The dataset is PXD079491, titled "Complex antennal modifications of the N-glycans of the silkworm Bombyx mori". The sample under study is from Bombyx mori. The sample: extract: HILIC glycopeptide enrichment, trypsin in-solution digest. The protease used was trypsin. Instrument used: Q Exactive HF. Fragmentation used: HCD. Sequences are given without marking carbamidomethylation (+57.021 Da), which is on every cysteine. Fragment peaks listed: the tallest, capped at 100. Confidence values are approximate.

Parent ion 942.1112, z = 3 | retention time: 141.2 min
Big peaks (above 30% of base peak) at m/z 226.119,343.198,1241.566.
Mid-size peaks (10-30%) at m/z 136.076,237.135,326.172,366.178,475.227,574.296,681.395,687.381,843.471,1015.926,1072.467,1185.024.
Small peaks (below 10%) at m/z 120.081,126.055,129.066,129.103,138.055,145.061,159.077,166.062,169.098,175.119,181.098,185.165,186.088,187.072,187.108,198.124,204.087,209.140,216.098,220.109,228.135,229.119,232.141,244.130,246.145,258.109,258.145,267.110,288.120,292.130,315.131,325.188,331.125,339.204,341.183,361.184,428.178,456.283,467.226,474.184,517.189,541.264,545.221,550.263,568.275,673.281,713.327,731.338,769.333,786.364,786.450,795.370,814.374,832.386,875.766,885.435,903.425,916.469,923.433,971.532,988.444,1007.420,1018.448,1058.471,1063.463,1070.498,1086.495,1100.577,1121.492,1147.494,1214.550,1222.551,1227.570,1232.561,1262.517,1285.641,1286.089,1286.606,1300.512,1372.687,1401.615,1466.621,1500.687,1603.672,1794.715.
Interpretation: VHETTYTADEN(deam)GFHPSGADIPQLPQV (confident, 98%)
Calculated mass: 2823.2988 Da | Error: +4.6 ppm | Bonds covered: 17 of 25 | Species: Bombyx mori | Order not fixed by the main ion series: V1-H2, G12-F13, P15-D19, P21-Q22, Q25-V26
Assigned peaks:
  343.198 y3
  226.119 int(PQ)
  1241.566 b23^2+
  1072.467 b20^2+
  237.135 b2
  136.076 immonium Y
  1185.024 b22^2+
  681.395 y6
  366.178 b3
  1015.926 b19^2+
  326.172 y3-17
  120.081 immonium F
  339.204 int(IPQ)
  198.124 int(PQ-28)
  456.283 y4
  246.145 y2
  228.135 y2-18
  229.119 y2-17
  428.178 int(PSGAD)
  731.338 b6
  1603.672 b14
  1018.448 b9
  467.226 b4
  1286.089 y24-17^2+
  209.140 a2
  159.077 int(AD-28)
  325.188 y3-18
  1147.494 b10
  550.263 b5-18
  129.066 int(GA)
  288.120 int(TAD)
  1262.517 b11
  216.098 int(SGA)
  713.327 b6-18
  1007.420 b19-17^2+
  1063.463 b20-18^2+
  331.125 int(SGAD)
  267.110 int(HE)
  568.275 b5
  903.425 b8
  541.264 int(PSGADI)
  1232.561 b23-18^2+
  814.374 b7-18
  1466.621 b13
  832.386 b7
  145.061 int(SG)
  187.072 int(AD)